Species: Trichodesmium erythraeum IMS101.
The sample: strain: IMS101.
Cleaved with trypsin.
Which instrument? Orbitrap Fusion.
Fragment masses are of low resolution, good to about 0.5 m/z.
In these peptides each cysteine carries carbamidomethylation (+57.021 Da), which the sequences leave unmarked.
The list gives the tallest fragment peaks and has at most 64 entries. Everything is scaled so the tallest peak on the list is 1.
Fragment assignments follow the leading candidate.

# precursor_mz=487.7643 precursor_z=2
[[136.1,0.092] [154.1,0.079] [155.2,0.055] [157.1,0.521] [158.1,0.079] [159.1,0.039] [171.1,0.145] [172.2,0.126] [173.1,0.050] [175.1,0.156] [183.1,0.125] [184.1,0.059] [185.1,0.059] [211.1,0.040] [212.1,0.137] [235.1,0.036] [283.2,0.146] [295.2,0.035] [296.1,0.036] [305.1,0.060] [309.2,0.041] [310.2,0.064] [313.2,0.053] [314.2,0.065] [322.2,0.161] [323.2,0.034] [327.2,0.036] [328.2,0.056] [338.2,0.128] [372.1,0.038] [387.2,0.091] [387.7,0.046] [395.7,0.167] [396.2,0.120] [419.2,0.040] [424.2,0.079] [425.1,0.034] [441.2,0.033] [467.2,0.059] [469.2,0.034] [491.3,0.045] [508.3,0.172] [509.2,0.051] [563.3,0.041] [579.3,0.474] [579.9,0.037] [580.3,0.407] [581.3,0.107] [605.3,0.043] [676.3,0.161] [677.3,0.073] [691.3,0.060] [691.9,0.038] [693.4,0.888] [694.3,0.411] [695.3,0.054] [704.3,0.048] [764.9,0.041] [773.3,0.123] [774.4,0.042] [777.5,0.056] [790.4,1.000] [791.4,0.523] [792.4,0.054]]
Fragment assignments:
mz,ion
157.1,a2+
175.1,y1+
185.1,b2+
305.1,y2-NH3+
322.2,y2+
395.7,y6++
396.2,b4+
467.2,b5+
491.3,y3-NH3+
508.3,y3+
509.2,y3+ iso1
579.3,y4+
676.3,y5-NH3+
677.3,y5-NH3+ iso1
693.4,y5+
694.3,y5+ iso1
773.3,y6-NH3+
774.4,y6-NH3+ iso1
790.4,y6+
791.4,y6+ iso1
Rank 1: ALPNAWFR
Confidence in the match: near certain, 99%
Molecular formula: C47H67N13O10; Calculated mass: 973.5134 Da; Mass error: +0.7 ppm; Cleavages seen: 6 of 7; Protein: NADH-quinone oxidoreductase subunit J (Tery_1577, Q115G7); Location: 89-96; Organism: Trichodesmium erythraeum; Measured neutral mass: 973.514 Da